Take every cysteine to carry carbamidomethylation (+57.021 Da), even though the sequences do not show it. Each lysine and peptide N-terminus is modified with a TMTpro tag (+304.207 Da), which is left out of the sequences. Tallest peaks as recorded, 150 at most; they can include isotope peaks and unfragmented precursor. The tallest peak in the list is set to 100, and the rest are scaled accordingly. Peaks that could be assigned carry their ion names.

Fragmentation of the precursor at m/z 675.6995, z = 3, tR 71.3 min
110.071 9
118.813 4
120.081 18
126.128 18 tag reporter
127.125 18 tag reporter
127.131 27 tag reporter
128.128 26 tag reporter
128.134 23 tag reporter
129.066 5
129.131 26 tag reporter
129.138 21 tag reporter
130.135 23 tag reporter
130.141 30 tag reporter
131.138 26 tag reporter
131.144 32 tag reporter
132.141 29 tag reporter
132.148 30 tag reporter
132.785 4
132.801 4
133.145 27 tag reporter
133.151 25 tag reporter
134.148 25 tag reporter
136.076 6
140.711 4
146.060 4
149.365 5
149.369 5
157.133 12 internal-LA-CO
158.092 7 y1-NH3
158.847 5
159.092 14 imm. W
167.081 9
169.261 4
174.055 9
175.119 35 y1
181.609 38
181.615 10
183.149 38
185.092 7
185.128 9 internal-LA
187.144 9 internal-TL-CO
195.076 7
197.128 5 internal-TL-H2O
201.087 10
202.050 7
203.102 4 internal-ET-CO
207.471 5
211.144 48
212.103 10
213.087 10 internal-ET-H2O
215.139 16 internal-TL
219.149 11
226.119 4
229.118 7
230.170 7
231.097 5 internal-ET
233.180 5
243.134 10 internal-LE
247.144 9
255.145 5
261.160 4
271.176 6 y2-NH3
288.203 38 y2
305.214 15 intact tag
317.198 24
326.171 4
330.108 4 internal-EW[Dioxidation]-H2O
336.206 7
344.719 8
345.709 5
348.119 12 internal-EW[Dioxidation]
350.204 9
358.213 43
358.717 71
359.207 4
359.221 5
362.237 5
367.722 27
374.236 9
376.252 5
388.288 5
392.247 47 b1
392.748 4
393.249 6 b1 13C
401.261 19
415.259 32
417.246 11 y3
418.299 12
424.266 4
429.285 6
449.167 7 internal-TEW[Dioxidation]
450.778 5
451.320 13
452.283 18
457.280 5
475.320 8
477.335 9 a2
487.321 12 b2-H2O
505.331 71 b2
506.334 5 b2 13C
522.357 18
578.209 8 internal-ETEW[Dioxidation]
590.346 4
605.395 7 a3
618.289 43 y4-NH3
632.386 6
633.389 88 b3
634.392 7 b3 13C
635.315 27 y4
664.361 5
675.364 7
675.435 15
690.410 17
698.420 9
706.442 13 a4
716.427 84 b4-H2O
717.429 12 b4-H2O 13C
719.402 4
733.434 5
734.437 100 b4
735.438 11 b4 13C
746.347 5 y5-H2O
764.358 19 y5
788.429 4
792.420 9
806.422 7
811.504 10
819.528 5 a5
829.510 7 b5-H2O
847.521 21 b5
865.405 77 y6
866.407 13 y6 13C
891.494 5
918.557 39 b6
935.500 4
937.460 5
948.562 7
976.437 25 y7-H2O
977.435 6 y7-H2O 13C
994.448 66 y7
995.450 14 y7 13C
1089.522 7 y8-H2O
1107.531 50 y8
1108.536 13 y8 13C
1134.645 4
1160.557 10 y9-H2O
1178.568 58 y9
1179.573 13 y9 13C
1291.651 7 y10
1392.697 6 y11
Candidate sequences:
- SLQTLALETEW[Dioxidation]ELR [90%]
Mods: dioxidation on W11; Formula: C83[13C]7H146N20[15N]2O30; Calculated monoisotopic mass: 2024.0751 Da; Intensity explained: 66%; Species: Homo sapiens; Neutral mass: 2024.077 Da; Order not fixed by the main ion series: none

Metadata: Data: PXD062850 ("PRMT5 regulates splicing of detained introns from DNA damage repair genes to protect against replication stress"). The biological source of the sample is Homo sapiens. Protease for the digest: trypsin. Spectra were acquired by HCD fragmentation; the instrument was Orbitrap Eclipse.